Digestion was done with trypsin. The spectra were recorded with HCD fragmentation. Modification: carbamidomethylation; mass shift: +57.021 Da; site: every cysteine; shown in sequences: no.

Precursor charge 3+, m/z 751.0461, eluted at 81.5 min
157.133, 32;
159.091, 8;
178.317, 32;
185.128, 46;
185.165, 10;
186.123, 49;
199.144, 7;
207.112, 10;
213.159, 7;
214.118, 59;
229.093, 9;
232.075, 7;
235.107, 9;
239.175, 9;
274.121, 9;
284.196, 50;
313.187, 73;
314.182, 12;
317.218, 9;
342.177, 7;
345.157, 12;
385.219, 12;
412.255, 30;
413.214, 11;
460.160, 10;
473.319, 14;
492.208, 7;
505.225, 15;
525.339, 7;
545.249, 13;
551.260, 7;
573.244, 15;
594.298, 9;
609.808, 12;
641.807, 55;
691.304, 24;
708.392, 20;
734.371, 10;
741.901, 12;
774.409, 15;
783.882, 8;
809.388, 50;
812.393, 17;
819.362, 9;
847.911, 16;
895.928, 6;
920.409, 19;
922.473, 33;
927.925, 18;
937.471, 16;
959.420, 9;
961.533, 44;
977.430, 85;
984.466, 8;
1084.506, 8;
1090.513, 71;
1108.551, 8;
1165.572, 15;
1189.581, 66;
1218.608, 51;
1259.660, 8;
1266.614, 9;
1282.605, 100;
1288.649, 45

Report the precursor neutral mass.
2250.116 Da, from (m/z − 1.00728) × 3.

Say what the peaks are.
1282.605	y11
641.807	y11^2
1218.608	y11-CH4SO
284.196	b3
185.128	b2
157.133	a2
927.925	y18^2
812.393	y16^2
937.471	y8
847.911	y17^2
774.409	y7
473.319	y4
609.808	y11-CH4SO^2
345.157	int(ICA)
229.093	int(GGGG)
1084.506	y9
984.466	y19^2
783.882	y15^2
895.928	y18-CH4SO^2

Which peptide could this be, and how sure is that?
AIVICAGGGGIPTM[+15.9949]YGEDGKLR
Reliability: 0.99
Probable co-eluting peptide: NVVVLGTQWGDEGK, charge 2, m/z 751.38; its peaks: b2 214.118, b3 313.187, b4 412.255, y5 505.225, b5 525.339, y6 691.304, y7 819.362, y8 920.409, y9 977.430, y10 1090.513, y11 1189.581, y12 1288.649